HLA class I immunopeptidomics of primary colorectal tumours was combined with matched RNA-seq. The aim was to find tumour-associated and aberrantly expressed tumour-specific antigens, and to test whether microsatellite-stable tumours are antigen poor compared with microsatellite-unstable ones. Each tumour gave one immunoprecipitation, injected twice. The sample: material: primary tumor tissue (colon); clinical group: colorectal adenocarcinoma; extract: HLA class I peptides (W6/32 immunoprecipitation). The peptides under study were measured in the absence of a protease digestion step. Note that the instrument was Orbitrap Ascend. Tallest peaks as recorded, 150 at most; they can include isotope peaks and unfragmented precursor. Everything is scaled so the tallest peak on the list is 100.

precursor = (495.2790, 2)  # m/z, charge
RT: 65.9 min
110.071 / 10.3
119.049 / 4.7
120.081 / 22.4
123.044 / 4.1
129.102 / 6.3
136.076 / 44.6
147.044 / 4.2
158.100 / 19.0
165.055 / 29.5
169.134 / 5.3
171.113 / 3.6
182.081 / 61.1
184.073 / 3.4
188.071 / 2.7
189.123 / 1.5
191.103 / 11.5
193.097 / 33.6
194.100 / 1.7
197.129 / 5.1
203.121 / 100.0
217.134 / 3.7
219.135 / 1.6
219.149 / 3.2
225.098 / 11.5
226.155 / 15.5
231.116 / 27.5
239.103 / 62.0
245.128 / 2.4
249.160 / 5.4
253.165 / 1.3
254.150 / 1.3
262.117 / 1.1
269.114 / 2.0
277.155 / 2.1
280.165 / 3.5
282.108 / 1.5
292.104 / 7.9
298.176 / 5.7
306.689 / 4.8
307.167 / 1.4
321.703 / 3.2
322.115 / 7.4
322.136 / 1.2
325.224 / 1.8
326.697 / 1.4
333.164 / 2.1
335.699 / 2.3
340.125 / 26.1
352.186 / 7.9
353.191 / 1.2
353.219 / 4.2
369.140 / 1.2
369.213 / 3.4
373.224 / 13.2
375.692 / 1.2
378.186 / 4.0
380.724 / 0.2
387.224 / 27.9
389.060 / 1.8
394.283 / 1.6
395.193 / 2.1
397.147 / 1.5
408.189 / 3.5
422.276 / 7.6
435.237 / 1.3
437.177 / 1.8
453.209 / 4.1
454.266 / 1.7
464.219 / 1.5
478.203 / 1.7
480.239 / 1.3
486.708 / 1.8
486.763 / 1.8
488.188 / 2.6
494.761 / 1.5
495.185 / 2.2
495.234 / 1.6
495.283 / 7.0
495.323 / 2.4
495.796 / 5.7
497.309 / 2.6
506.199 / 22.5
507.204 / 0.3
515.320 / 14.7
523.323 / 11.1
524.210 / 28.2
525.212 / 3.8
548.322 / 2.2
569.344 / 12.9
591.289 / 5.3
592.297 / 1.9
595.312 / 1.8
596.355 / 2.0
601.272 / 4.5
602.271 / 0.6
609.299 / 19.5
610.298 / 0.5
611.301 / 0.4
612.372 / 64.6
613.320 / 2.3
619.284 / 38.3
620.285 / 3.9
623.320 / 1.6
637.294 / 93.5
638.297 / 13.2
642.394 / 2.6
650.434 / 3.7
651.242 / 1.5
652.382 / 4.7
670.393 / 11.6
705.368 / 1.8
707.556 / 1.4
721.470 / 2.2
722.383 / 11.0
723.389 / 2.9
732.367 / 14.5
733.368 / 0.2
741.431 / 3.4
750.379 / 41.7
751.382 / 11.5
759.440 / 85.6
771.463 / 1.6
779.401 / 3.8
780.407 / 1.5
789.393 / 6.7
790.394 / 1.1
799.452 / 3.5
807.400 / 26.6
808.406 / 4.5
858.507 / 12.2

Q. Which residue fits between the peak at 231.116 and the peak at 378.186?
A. The residue matching the gap of 147.070 is phenylalanine (F), residue mass 147.068.

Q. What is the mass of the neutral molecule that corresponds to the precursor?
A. 988.543 Da; that is (m/z − 1.00728) times 2.

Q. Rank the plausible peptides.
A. MVFPKPVTA
Est. probability: 99%

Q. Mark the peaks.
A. 191.103 (y_2), 387.224 (y_4), 515.320 (y_5), 612.372 (y_6), 306.689 (y_6^2+), 759.440 (y_7), 858.507 (y_8), 231.116 (b_2), 378.186 (b_3), 799.452 (b_7), 369.213 (y_4-H2O), 497.309 (y_5-H2O), 249.160 (y_5-H2O^2+), 298.176 (y_6-NH3^2+), 741.431 (y_7-H2O), 203.121 (a_2), 771.463 (a_7), 486.763 (precursor-NH3^2+), 325.224 (int(KPV)), 373.224 (int(FPK)), 422.276 (int(PKPV)), 523.323 (int(PKPVT)), 120.081 (Imm-F)

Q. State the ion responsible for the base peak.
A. What appears at m/z 203.121 is a_2, namely the first 2 residues (MV), charge 1+, minus CO.